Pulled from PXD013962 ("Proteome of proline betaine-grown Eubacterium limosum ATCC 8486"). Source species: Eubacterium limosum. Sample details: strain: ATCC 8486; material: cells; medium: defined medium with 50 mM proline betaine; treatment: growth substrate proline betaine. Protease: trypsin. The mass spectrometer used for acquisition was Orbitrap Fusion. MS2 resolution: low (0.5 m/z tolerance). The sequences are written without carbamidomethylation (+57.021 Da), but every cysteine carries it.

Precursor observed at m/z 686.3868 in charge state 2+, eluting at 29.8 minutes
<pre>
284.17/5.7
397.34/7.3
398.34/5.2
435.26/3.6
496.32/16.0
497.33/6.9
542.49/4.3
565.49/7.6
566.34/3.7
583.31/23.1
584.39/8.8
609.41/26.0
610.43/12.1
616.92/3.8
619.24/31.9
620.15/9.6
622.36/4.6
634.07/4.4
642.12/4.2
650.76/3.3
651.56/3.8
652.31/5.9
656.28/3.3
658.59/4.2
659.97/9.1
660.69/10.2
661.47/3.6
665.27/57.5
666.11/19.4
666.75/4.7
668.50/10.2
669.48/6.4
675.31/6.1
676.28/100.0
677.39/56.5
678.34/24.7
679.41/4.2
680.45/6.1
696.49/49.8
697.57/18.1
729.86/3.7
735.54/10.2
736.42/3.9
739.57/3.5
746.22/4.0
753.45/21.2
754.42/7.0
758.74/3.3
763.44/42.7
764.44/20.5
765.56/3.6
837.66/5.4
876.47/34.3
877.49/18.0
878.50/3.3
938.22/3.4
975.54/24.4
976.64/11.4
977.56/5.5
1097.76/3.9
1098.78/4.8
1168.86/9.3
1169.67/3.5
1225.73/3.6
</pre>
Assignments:
y7 676.28
b7 696.49
y8 763.44
y9 876.47
y6 619.24
b6 609.41
y10 975.54
b8 753.45
y8 13C 764.44
b7 13C 697.57
y9 13C 877.49
b5 496.32
b6 13C 610.43
y10 13C 976.64
a7 668.50
b8-H2O 735.54
y6 13C 620.15
b4 397.34
b8 13C 754.42
b5 13C 497.33
b3 284.17
y8-NH3 746.22
b8-H2O 13C 736.42
y4 435.26
b13 1225.73
Peptide call: GILIVISGPSCAGK - near certain, 99%
Chemical formula: C60H106N16O18S
Calculated mass: 1370.7592 Da
Explained intensity: 59%
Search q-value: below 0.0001
From protein: Guanylate kinase (gmk, A0AAC9QUD7)
Position in protein: 13-26
Taxon: Eubacterium limosum
Observed mass: 1370.759 Da